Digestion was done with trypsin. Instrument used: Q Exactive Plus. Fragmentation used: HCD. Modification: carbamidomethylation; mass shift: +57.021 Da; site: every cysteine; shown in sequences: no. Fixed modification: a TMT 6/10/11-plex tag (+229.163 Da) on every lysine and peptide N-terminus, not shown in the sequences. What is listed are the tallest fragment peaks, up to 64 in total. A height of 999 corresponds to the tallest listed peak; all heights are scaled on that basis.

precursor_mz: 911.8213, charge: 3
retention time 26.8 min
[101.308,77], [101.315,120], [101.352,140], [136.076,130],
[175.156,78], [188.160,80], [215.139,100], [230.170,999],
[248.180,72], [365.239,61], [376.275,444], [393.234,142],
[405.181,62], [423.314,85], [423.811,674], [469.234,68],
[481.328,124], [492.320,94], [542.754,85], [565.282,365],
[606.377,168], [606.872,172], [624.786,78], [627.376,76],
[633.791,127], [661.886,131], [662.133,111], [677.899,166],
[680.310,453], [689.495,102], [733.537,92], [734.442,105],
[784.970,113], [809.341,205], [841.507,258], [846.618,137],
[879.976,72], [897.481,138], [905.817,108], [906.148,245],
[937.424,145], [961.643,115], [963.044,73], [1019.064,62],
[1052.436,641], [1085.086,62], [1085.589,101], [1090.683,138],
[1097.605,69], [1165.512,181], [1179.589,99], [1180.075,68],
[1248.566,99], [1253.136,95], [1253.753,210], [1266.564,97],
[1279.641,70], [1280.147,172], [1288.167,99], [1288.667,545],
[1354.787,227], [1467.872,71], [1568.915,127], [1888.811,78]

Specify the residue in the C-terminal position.
That is lysine (K).

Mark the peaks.
y1 +K = 376.275 | y2 +K = 733.537 | y3 +L = 846.618 | y3^2 = 423.811 | y4 +D = 961.643 | y4^2 = 481.328 | y5 +E = 1090.683 | y6 +Y = 1253.753 | y6^2 = 627.376 | y7 +T = 1354.787 | y7^2 = 677.899 | y8 +L = 1467.872 | y8^2 = 734.442 | y9 +T = 1568.915 | y9^2 = 784.970 | y10^2 +I = 841.507 | y12^2 +QD = 963.044 | y14^2 +DE = 1085.086 | b1 +Y = 393.234 | b3 +GD = 565.282 | b4 +D = 680.310 | b5 +E = 809.341 | b6 +Q = 937.424 | b7 +D = 1052.436 | b8 +I = 1165.512 | b9 +T = 1266.564 | b16^2 = 1179.589 | y13-17^2 = 1019.064 | b9-18 = 1248.566 | a1 = 365.239 | precursor-18^3 = 905.817 | precursor-17^3 = 906.148 | int IT = 215.139 | immonium Y = 136.076 | intact tag = 230.170 | y14^2 13C = 1085.589

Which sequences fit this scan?
YGDDEQDITLTYEDLKK
Match confidence: 99%

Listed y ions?
y1, y2, y3, y4, y5, y6, y7, y8, y9, y10, y12 and y14.

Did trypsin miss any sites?
n = 1; after K16.